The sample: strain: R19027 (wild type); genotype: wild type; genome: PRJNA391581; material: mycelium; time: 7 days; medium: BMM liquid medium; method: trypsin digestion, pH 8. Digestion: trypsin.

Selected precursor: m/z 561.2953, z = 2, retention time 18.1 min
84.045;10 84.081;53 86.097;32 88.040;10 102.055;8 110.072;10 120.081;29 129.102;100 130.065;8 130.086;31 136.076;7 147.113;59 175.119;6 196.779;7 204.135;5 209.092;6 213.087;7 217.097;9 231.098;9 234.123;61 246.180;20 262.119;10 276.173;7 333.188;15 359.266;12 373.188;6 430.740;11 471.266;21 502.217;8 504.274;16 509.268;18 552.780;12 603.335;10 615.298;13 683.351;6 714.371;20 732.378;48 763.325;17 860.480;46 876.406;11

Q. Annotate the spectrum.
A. 147.113 is y1; 246.180 is y2; 359.266 is y3; 603.335 is y5; 732.378 is y6; 860.480 is y7; 430.740 is y7^2+; 504.274 is y8^2+; 262.119 is b2; 763.325 is b6; 876.406 is b7; 129.102 is y1-H2O; 130.086 is y1-NH3; 714.371 is y6-H2O; 373.188 is b3-NH3; 234.123 is a2; 552.780 is precursor-NH3^2+; 276.173 is internal FK; 502.217 is internal KEED; 84.045 is immonium E-H2O; 84.081 is immonium K-NH3; 86.097 is immonium L/I; 88.040 is immonium D; 102.055 is immonium E; 120.081 is immonium F

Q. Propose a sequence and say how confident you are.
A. NFKEEDIVK - 99%